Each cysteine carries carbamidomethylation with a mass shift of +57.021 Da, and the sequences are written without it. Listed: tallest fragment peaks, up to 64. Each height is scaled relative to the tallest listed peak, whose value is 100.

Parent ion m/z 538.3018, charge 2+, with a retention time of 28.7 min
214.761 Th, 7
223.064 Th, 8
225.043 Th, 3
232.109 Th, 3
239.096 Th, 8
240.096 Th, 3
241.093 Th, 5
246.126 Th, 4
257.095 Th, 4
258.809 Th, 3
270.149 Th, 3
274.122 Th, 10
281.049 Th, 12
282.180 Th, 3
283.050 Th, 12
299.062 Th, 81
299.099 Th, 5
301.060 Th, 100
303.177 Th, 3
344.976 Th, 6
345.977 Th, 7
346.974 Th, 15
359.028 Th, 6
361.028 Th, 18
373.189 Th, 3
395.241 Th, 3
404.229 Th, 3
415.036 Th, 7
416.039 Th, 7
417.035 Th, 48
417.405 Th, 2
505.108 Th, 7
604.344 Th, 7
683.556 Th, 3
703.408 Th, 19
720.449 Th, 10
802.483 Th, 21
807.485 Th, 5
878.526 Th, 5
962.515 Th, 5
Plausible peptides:
  LCVVK(+72.02)TQR - moderate
Neutral mass: 1074.589 Da
Peak identities: 802.483 y6; 703.408 y5; 274.122 b2; 604.344 y4; 962.515 y7; 246.126 a2; 373.189 b3; 404.229 y3; 303.177 y2

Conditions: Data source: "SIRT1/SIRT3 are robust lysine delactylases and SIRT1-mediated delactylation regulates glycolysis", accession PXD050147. Species of origin: Homo sapiens. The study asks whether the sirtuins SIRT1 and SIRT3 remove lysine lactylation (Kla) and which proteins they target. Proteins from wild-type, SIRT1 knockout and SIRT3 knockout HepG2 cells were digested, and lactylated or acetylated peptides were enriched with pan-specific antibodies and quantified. Sample conditions: strain: HepG2; material: cells; health: hepatoblastoma; genotype: wild type; extract: lysine lactylation peptide enrichment (pan anti-Kla). The digestion used trypsin. The fragmentation method was HCD, and the measurements were made on Q Exactive HF.